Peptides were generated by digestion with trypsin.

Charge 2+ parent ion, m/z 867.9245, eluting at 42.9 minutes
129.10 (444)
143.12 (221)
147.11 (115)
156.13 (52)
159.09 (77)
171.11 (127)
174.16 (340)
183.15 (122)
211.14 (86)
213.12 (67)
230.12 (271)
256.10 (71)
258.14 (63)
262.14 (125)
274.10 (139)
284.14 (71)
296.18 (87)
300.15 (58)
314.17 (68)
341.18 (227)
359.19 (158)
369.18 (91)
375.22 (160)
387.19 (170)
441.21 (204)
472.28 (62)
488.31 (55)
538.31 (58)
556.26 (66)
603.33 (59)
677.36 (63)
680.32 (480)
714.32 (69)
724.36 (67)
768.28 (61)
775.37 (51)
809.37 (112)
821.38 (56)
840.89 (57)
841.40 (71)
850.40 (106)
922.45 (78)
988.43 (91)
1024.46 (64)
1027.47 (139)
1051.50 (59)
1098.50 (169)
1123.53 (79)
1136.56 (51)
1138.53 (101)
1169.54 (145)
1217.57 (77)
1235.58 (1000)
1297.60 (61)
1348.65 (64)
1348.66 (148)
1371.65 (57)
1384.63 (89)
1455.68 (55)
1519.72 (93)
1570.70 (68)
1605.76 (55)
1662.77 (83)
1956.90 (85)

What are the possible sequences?
1. ESGILPSELEPYGDTK	0.98

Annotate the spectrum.
y1-H2O (129.10) | b3 (274.10) | a4 (359.19) | b4-H2O (369.18) | b4 (387.19) | int PSELE (556.26) | y6 (680.32) | y7 (809.37) | y8 (922.45) | y9 (1051.50) | y10 (1138.53) | y11-H2O (1217.57) | y11 (1235.58) | y12 (1348.66)
Probably mixed in: AVEETISWLDASQAASTDEYKER (3+, m/z 867.08): y5 (724.36) | y8 (1027.47) | y9 (1098.50) | y10 (1169.54) | y11 (1297.60) | y12 (1384.63) | y14 (1570.70) | y17 (1956.90)